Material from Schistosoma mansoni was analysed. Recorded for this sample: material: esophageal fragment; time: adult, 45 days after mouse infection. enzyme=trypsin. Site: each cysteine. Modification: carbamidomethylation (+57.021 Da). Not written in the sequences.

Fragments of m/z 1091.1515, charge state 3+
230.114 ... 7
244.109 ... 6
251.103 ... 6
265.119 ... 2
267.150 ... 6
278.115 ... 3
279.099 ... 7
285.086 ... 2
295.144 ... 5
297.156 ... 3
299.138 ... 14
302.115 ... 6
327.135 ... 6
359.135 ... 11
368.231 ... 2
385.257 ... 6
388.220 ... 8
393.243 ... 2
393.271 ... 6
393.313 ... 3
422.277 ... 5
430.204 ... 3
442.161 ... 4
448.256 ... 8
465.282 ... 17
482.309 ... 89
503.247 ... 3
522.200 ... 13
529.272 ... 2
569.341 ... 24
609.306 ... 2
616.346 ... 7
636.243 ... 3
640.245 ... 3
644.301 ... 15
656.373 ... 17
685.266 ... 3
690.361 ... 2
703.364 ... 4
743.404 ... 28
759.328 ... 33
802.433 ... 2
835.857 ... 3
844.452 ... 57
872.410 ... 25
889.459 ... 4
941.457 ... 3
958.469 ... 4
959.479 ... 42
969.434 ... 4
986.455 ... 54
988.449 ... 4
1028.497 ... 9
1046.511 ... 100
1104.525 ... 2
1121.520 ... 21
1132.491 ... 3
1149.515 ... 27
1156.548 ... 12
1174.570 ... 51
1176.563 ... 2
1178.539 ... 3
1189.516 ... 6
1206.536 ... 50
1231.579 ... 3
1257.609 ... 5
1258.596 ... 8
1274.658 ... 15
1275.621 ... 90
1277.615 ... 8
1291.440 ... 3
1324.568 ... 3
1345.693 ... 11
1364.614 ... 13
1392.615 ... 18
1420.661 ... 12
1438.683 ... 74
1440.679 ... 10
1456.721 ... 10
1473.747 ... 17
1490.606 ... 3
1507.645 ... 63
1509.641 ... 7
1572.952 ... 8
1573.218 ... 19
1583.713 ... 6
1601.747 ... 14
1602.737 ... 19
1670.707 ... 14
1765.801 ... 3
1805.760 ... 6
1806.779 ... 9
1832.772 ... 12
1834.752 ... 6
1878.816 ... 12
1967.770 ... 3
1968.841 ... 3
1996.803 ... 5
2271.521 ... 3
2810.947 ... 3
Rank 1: TGDRVDDLNYGWDYYYTQSDTSSSPPIR [99%]
PTMs: none
Chemical formula: C143H203N37O52
Calculated mass: 3270.4378 Da
Precursor error: -1.6 ppm
Cleavages seen: 22 of 27
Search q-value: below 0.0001
Stretches of unproven order: T1-R4, P26-R28
Fragment annotation: 1046.511 is y10; 1275.621 is y12; 482.309 is y4; 1438.683 is y13; 1507.645 is b13; 844.452 is y8; 986.455 is b9; 1174.570 is y11; 1206.536 is b11; 959.479 is y9; 759.328 is b7; 743.404 is y7; 1149.515 is b10; 872.410 is b8; 569.341 is y5; 1121.520 is a10; 1602.737 is y14 isotope; 1392.615 is b12; 656.373 is y6; 465.282 is y4-NH3; 644.301 is b6; 1670.707 is b14; 1601.747 is y14; 299.138 is internal YY-CO; 522.200 is internal YGWD; 1420.661 is y13-H2O; 359.135 is internal GWD; 1028.497 is y10-H2O; 1258.596 is y12-NH3; 279.099 is internal DY; 230.114 is internal TQ; 385.257 is y3; 327.135 is internal YY; 244.109 is internal GW; 302.115 is internal WD; 1189.516 is b11-NH3; 251.103 is internal DY-CO; 1257.609 is y12-H2O; 442.161 is internal DYY; 969.434 is b9-NH3; 1490.606 is b13-NH3; 1178.539 is a11; 1132.491 is b10-NH3; 430.204 is b4; 835.857 is b14^2+; 278.115 is internal NY; 368.231 is y3-NH3; 529.272 is b5; 265.119 is internal YT
Another precursor seems to contribute: FFVNTVQAGSGALSVTVDGPSK (2+, m/z 1091.07): 295.144 is b2; 388.220 is y4; 503.247 is y5; 609.306 is b5; 703.364 is y7; 802.433 is y8; 889.459 is y9; 1274.658 is y14; 1345.693 is y15; 1473.747 is y16